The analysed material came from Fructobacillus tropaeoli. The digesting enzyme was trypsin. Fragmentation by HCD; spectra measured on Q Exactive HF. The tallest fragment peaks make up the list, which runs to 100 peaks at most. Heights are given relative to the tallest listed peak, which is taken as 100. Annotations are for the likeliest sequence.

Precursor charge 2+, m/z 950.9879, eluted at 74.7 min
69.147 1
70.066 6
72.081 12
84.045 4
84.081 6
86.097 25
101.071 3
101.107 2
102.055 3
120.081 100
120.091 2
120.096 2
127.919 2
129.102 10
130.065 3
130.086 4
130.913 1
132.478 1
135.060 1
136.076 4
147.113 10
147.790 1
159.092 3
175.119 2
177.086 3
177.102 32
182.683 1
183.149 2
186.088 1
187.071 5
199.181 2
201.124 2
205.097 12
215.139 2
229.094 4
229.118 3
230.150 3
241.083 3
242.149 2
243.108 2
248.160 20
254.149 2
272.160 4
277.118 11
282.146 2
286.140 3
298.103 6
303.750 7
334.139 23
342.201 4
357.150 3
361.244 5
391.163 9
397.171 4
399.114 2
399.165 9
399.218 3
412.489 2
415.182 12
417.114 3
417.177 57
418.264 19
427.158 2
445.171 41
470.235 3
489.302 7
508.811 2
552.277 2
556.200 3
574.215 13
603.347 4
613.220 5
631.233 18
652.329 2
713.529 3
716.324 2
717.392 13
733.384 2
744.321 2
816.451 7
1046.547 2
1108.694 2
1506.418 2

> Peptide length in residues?
It contains 18 residues.

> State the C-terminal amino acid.
Lysine, written K.

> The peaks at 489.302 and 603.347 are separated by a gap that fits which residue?
The spacing of 114.045 matches asparagine (N), whose residue mass is 114.043.

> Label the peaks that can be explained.
72.081 = Imm-V | 84.045 = a1 | 84.081 = Imm-K-NH3 | 86.097 = Imm-L/I | 101.071 = Imm-Q | 101.107 = Imm-K | 102.055 = Imm-E | 120.081 = Imm-F | 129.102 = y1-H2O | 130.086 = y1-NH3 | 147.113 = y1 | 177.102 = internal GF-CO | 186.088 = internal NA | 187.071 = internal EG | 201.124 = internal ID-CO | 205.097 = internal GF | 215.139 = internal IT | 229.094 = internal NN | 229.118 = internal ID | 230.150 = y2-H2O | 241.083 = b2 | 242.149 = internal AGI | 243.108 = internal NAG | 248.160 = y2 | 254.149 = internal GIT-H2O | 272.160 = internal GIT | 277.118 = internal FE | 286.140 = internal GID | 298.103 = b3 | 334.139 = internal EGF | 342.201 = internal IDI | 357.150 = internal NNAG | 361.244 = y3 | 391.163 = internal GFEG | 415.182 = internal EGID | 417.177 = a4 | 418.264 = y4 | 427.158 = b4-H2O | 445.171 = b4 | 489.302 = y5 | 556.200 = b5-H2O | 574.215 = b5 | 603.347 = y6 | 613.220 = b6-H2O | 631.233 = b6 | 716.324 = a7 | 717.392 = y7 | 744.321 = b7 | 816.451 = y8

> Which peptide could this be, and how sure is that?
1. [-17.0265]-QEGFEGIDILVNNAGITK, secure